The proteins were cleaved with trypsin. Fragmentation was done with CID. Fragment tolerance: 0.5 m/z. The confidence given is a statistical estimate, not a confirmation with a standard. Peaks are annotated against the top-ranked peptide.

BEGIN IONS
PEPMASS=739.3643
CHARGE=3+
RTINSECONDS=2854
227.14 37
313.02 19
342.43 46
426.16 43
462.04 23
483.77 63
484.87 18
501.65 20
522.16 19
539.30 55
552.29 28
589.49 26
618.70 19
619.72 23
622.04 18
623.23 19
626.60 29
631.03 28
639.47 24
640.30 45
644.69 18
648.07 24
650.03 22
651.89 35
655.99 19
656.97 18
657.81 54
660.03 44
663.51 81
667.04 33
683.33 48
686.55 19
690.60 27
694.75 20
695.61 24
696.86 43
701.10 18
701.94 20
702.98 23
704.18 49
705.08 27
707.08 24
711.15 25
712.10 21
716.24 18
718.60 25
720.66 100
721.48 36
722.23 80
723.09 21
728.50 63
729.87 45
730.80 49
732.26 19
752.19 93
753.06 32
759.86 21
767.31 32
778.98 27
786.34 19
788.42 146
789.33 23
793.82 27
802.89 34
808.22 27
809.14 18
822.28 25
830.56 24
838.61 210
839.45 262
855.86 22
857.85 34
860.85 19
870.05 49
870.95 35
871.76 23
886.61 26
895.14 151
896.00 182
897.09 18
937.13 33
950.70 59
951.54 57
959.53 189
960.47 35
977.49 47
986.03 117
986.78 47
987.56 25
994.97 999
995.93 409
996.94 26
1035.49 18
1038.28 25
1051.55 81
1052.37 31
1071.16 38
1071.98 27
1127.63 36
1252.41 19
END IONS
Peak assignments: {"227.14": "b2", "426.16": "b4", "539.30": "b5", "589.49": "b11++", "759.86": "y13++", "788.42": "y14++", "808.22": "y7", "809.14": "y7 13C", "838.61": "y15++", "870.05": "b16++", "895.14": "y16++", "959.53": "y17++", "986.03": "y18-H2O++", "994.97": "y18++", "1038.28": "y9", "1051.55": "y19++"}
Best hit: ILAQITGTEHLTESEN[Deamidated]DNTK isolated at M+1
Confidence in the match: 0.90
Mods: deamidation on N16; Matched intensity: 39%; Cleavages seen: 10 of 19; Precursor neutral mass: 2215.071 Da (M+1 peak); Order taken from the database: T8-L11, T12-E13, S14-N16, D17-K20